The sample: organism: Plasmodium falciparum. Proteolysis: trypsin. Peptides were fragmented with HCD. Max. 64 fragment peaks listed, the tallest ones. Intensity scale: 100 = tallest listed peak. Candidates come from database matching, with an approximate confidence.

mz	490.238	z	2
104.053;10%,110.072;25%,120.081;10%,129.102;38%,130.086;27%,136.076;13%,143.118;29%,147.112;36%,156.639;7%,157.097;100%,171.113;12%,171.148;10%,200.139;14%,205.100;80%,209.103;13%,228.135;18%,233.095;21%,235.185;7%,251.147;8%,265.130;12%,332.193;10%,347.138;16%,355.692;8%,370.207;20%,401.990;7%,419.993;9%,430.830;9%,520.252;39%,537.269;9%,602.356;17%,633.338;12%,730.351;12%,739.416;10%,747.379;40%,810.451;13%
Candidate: TMNLGMNAK, 0.99
Modified residues: none
Elemental formula: C39H70N12O13S2
Cleavages seen: 5 of 8
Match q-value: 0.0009
Stretches of unproven order: T1-M2, G5-M6, N7-A8
Fragment assignments: immonium M at 104.053, y1-H2O at 129.102, y1-NH3 at 130.086, LG-CO internal at 143.118, y1 at 147.112, LG internal at 171.113, y2-H2O at 200.139, a2 at 205.100, NL internal at 228.135, b2 at 233.095, y3 at 332.193, b3 at 347.138, y5 at 520.252, y6 at 633.338, y7-NH3 at 730.351, y7 at 747.379